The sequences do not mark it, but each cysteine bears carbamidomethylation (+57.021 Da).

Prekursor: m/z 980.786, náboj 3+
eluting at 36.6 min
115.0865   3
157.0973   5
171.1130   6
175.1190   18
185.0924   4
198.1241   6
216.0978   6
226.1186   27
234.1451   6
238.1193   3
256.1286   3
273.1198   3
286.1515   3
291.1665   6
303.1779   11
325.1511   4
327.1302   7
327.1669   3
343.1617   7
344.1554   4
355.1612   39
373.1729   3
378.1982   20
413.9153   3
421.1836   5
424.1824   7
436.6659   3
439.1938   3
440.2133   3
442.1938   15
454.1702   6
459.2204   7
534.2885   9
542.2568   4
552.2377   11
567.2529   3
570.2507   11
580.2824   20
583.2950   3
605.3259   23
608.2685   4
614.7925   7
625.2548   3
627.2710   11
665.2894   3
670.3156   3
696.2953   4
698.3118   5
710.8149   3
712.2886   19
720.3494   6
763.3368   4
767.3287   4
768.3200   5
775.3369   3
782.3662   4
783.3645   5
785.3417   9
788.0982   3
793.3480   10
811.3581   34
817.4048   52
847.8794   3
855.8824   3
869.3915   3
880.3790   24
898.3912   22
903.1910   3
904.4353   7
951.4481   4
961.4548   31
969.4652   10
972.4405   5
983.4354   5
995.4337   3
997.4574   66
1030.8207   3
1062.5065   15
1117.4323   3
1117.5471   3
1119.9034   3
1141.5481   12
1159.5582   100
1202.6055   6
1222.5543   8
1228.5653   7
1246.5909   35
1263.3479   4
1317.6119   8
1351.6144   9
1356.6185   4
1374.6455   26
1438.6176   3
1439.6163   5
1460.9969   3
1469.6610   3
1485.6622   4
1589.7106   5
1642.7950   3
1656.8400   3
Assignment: SPSTSHDVSVPQESQGASPTGSPDAGVSGSK
How sure: 99%
Modifications: none; Elemental formula: C119H190N36O51; Share of listed intensity explained: 75%; Backbone bonds with an ion: 20 of 30; Source protein: Melanoma-associated antigen B6 (MAGEB6, Q8N7X4); Organism: Homo sapiens
Peak labels: 157.0973 [a2], 185.0924 [b2], 198.1241 [int(PQ-CO)], 216.0978 [int(SQ)], 226.1186 [int(PQ)], 234.1451 [y2], 238.1193 [int(ASP-H2O)], 256.1286 [int(ASP)], 273.1198 [int(SQG)], 291.1665 [y3], 343.1617 [int(SPTG)], 344.1554 [int(SQGA)], 355.1612 [b4-H2O], 373.1729 [b4], 378.1982 [y4], 439.1938 [int(SHDV)], 440.2133 [int(PTGSP)], 442.1938 [b5-H2O], 534.2885 [y6], 570.2507 [int(PQESQ)], 580.2824 [y13^2], 605.3259 [y7], 614.7925 [y14-H2O^2], 625.2548 [int(PSTSHD)], 627.2710 [int(PQESQG)], 710.8149 [b14-H2O^2], 712.2886 [b7], 720.3494 [y8], 775.3369 [b15-NH3^2], 783.3645 [a8], 793.3480 [b8-H2O], 811.3581 [b8], 817.4048 [y9], 847.8794 [b17^2], 880.3790 [b9-H2O], 898.3912 [b9], 904.4353 [y10], 961.4548 [y11], 969.4652 [a10], 972.4405 [y21^2], 997.4574 [b10], 1062.5065 [y12], 1141.5481 [y13-H2O], 1159.5582 [y13], 1246.5909 [y14], 1351.6144 [b13], 1374.6455 [y16]

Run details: Species sampled: Homo sapiens. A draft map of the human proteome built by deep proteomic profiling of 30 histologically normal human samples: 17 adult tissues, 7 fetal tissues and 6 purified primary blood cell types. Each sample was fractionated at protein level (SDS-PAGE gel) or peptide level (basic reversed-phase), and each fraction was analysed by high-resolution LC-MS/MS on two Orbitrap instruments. Sample details: clinical group: histologically normal; time: adult; material: testis; extract: basic reversed-phase peptide fractionation; method: basic reversed-phase fractionation, LTQ Orbitrap Elite; fraction: 17. The digesting enzyme was trypsin. Fragmented using HCD.